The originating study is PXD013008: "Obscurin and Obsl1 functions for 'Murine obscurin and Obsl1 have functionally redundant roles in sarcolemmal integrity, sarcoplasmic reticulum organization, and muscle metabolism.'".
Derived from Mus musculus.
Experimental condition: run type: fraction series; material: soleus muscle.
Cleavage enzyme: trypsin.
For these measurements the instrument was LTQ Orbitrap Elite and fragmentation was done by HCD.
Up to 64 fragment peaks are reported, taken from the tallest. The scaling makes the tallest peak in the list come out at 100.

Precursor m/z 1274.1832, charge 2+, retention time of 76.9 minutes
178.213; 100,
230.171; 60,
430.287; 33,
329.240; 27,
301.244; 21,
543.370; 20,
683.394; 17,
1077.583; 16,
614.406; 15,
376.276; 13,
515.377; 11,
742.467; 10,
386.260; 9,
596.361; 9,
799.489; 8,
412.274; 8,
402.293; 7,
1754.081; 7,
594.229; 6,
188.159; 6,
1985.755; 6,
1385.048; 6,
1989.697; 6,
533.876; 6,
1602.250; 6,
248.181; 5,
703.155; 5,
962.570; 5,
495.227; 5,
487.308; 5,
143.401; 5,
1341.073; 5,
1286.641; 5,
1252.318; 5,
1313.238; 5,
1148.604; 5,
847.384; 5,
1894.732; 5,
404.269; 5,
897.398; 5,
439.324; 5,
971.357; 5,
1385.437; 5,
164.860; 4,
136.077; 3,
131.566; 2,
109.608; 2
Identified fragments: 376.276 [y(1) +K(+229.16)]; 596.361 [y(3) +GY]; 683.394 [y(4) +S]; 329.240 [b(1) +(+229.16)-V]; 430.287 [b(2) +T]; 543.370 [b(3) +I]; 614.406 [b(4) +A]; 742.467 [b(5) +Q]; 799.489 [b(6) +G]; 1077.583 [b(8) +YD]; 412.274 [b(2)-H2O]; 301.244 [a(1)]; 402.293 [a(2)]; 515.377 [a(3)]; 136.077 [imm(Y)]; 230.171 [intact tag]
Best hit: (+229.16)-VTIAQGYDALSSMANISGYK(+229.16) [confident, 99%]
Mods: a TMT 6/10/11-plex tag on the N-terminus and a TMT 6/10/11-plex tag on K20
Chemical formula: C107[13C]8H185N25[15N]2O35S
Error: +2.4 ppm
Share of listed intensity explained: 52%
Bond coverage: 10 of 19
Source protein: NAD(P) transhydrogenase, mitochondrial (Nnt, Q61941)
Location: 183-202
Species: Mus musculus